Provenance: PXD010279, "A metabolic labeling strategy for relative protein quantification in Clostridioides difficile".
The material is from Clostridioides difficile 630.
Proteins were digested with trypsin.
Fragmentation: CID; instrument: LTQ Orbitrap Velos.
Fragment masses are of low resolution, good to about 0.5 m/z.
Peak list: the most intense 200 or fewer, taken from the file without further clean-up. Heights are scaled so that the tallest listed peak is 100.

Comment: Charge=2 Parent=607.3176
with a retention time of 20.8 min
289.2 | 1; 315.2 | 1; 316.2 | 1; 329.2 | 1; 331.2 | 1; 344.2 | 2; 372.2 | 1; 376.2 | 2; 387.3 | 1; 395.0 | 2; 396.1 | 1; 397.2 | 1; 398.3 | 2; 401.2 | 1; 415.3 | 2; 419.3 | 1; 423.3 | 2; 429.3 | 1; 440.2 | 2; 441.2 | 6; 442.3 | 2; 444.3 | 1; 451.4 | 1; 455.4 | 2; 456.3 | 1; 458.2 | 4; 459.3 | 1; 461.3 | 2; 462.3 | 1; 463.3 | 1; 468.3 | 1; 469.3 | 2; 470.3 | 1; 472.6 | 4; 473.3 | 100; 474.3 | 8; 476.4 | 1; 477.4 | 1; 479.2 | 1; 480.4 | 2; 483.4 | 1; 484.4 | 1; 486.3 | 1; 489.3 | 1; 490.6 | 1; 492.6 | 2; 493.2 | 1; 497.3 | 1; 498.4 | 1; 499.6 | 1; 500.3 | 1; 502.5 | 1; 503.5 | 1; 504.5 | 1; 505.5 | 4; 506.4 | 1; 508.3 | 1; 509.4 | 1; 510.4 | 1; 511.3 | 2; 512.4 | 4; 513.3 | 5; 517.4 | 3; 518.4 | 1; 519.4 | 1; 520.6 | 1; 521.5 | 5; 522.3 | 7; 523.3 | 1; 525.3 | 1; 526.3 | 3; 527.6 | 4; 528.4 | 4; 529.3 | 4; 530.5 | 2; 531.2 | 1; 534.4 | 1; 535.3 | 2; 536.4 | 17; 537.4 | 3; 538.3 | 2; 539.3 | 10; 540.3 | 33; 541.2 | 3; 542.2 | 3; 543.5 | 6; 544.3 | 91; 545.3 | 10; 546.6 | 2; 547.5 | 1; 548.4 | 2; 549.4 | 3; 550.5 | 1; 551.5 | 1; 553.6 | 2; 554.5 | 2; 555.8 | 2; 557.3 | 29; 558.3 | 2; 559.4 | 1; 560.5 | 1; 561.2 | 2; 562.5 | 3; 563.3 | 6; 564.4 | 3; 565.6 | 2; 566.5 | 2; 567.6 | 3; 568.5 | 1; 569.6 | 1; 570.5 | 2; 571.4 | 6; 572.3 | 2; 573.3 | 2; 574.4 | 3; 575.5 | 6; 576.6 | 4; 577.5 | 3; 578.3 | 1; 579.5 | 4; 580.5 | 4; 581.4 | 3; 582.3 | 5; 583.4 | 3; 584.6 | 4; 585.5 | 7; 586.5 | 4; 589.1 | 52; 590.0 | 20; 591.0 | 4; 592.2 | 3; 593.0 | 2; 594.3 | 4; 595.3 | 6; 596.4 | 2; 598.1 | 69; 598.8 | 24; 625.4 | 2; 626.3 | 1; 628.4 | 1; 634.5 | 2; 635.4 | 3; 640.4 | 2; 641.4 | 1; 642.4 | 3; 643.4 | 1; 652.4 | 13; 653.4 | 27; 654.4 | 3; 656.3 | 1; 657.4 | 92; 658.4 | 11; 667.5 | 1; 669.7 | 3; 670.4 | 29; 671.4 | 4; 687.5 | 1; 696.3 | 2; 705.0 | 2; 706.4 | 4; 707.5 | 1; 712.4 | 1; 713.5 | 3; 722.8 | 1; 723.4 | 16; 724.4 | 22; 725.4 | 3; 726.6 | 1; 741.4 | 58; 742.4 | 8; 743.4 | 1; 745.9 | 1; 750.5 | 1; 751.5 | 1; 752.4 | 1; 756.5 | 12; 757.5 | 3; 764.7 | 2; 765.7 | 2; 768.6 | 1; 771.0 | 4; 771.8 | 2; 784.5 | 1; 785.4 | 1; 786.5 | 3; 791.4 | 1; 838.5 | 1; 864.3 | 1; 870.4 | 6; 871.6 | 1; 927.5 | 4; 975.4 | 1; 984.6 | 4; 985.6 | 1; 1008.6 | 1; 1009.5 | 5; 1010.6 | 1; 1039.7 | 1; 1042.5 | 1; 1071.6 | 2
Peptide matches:
1) AASGGNVIAPSNR | 0.99
Monoisotopic mass: 1212.6211 Da; Mass error: -0.4 ppm; Share of listed intensity explained: 61%; Backbone bonds with an ion: 8 of 12; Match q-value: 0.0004; Protein's organism: Clostridioides difficile
Fragment assignments: 376.2 y3; 441.2 b6-NH3; 442.3 b6-NH3+i; 458.2 b6; 459.3 b6+i; 473.3 y4; 474.3 y4+i; 526.3 y5-H2O; 536.4 y11(2+); 539.3 b7-H2O; 540.3 b7-NH3; 541.2 b7-NH3+i; 544.3 y5; 545.3 y5+i; 557.3 b7; 558.3 b7+i; 598.1 p-H2O(2+); 652.4 b8-H2O; 653.4 b8-NH3; 654.4 b8-NH3+i; 657.4 y6; 658.4 y6+i; 670.4 b8; 671.4 b8+i; 723.4 b9-H2O; 724.4 b9-NH3; 725.4 b9-NH3+i; 741.4 b9; 742.4 b9+i; 756.5 y7; 757.5 y7+i; 927.5 y9; 984.6 y10; 985.6 y10+i